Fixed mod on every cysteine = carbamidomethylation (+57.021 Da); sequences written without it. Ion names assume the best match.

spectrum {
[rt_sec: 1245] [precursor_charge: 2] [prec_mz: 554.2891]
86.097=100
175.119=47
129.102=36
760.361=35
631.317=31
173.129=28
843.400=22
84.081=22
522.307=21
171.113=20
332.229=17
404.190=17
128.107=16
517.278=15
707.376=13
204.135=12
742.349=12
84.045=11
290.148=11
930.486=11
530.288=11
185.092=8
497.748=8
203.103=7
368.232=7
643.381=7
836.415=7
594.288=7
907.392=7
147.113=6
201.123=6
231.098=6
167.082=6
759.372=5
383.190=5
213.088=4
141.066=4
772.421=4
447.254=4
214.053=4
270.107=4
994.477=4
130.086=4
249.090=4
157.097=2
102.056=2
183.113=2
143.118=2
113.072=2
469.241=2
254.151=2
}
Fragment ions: y1 at 147.113, y2 at 204.135, y3 at 332.229, y4 at 447.254, y5 at 594.288, y6 at 707.376, y7 at 836.415, y8^2 at 469.241, y9 at 994.477, y9^2 at 497.748, b2 at 171.113, y1-H2O at 129.102, y1-NH3 at 130.086, y6-CH4SO at 643.381, y7-CH4SO at 772.421, y9-CH4SO at 930.486, b3-H2O at 254.151, b4-H2O at 383.190, a2 at 143.118, imm E-H2O at 84.045, imm K-NH3 at 84.081, imm L/I at 86.097, imm E at 102.056
Peptide call: LGTELM(ox)DKGK
Match confidence: firm
Modifications: oxidation on M6
Molecular formula: C46H82N12O17S
Calculated monoisotopic mass: 1106.5642 Da
Precursor mass error: -0.5 ppm
Backbone bonds with an ion: 9 of 9
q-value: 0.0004
Measured neutral mass: 1106.564 Da

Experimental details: Species: Leishmania mexicana MHOM/GT/2001/U1103. Calcium shock and shearing, sucrose gradient centrifugation, 1% octylglucoside soluble/insoluble split; SDS-PAGE lanes cut into eight gel slices, TCEP/iodoacetamide, PNGase F deglycosylation, trypsin digestion, C18 desalting; Ultimate 3000 RSLCnano coupled to Q Exactive Orbitrap. Recorded for this sample: run type: fraction series; time: promastigote stage; material: deflagellated cell bodies; extract: detergent-soluble (1% octylglucoside supernatant); fraction: gel slice 3. Protease for the digest: trypsin. The data come from Q Exactive.